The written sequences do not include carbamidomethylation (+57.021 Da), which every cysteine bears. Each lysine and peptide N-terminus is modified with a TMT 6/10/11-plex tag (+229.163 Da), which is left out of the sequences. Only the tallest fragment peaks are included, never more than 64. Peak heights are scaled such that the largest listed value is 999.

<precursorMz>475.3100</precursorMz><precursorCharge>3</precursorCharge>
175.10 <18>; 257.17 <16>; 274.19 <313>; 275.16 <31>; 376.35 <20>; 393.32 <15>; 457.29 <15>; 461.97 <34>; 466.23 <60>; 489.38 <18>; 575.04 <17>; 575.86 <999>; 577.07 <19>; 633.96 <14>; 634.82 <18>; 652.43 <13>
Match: KVVHLDVR (0.98)
PTMs: only the fixed ones; Theoretical neutral mass: 1422.9077 Da; Mass error: +0.4 ppm; Cleavages seen: 2 of 7; Protein: Apoptosis-inducing factor 1, mitochondrial (Aifm1, Q9Z0X1); Location: 231-238; Organism: Mus musculus; Measured neutral mass: 1422.908 Da
Annotation:
274.19,y2
461.97,b4(2+)
575.86,b6(2+)

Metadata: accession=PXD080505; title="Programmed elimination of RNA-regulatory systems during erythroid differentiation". Species in the dataset: Homo sapiens and Mus musculus. Sorted reticulocytes lysed in urea, reduced/alkylated, chloroform-methanol precipitated, Trypsin/LysC digested, TMT labeled, pooled, basic pH reversed-phase fractionated (12 fractions), nanoLC on Accucore C18, Orbitrap Lumos/Ascend with FAIMS in SPS-MS3 mode. Experimental condition: material: sorted blood reticulocytes; method: TMT multiplexed, SPS-MS3 with FAIMS; fraction: BPRP fraction 03. Digestion: trypsin. Precursors were fragmented using CID. MS2 resolution: low (0.5 m/z tolerance).